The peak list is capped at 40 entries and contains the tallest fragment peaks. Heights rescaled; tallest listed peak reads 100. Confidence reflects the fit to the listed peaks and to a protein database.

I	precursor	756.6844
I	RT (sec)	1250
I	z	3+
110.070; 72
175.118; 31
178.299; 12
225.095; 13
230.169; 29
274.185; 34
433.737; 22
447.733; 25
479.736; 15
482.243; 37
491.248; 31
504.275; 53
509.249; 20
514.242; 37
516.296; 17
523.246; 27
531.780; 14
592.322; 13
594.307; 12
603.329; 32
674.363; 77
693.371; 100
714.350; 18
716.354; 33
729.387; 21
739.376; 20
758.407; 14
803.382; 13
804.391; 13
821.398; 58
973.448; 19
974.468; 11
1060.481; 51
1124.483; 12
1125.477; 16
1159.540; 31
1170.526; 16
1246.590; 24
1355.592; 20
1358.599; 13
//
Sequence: (+229.16)-AQSSAM(+15.99)HSVSSM(+15.99)SPDTEVR
Match confidence: very high
Alternatives: none close
Formula: C87[13C]4H151N26[15N]O36S2
Theoretical neutral mass: 2267.0361 Da
Intensity explained: 59%
Backbone bonds with an ion: 12 of 18
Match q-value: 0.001
From protein: Tyrosine-protein phosphatase non-receptor type 1 (Ptpn1, P35821)
Position in protein: 352-370
Protein's organism: Mus musculus
Neutral mass: 2267.031 Da
Order taken from the database: A1-S3, S10-M12, P14-D15, T16-E17
Assignments: [(674.363, "b5"), (110.070, "immonium H"), (821.398, "b6"), (504.275, "y4"), (1060.481, "y10-CH4SO"), (514.242, "b8-H2O^2"), (274.185, "y2"), (716.354, "y6"), (603.329, "b4"), (175.118, "y1"), (230.169, "cleaved tag"), (523.246, "b8^2"), (1246.590, "y12-CH4SO"), (973.448, "y9-CH4SO"), (516.296, "b3"), (1125.477, "y10 isotope"), (479.736, "b7^2"), (225.095, "int. HS"), (803.382, "y7"), (1124.483, "y10")]

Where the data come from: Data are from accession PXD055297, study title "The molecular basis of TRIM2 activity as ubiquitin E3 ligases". Organisms in this study: Homo sapiens and Mus musculus. The sample: method: TMT isobaric labelling, high pH reversed-phase fractionation, nanoLC-MS/MS DDA; fraction: fraction 7. Protease used: trypsin. How were the ions fragmented? By HCD.